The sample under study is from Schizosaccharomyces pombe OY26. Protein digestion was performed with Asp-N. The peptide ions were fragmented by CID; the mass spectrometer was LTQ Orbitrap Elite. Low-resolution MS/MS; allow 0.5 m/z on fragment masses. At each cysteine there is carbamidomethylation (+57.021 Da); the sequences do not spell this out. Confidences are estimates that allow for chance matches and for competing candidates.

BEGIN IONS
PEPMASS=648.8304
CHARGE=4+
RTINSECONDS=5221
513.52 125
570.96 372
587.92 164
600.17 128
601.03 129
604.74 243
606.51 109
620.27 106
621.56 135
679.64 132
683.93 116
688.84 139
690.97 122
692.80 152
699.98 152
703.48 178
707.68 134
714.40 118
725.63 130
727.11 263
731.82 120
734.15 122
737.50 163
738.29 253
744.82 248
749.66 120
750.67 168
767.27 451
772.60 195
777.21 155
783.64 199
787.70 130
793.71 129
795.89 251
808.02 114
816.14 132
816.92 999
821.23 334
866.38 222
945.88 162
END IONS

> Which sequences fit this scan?
1) DVLQIHRYDPHVSAEEVMRALN, probability 0.99

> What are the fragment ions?
- b14++, 816.92
- b9++, 570.96
- b21+++, 821.23
- y13++, 727.11
- y6, 703.48
- b12++, 737.50
- b8++, 513.52

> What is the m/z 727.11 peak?
m/z 727.11 is identified as y13++, representing the last 13 residues (PHVSAEEVMRALN), charge 2+.

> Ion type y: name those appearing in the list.
y6 and y13.

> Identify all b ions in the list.
b8, b9, b12, b14 and b21.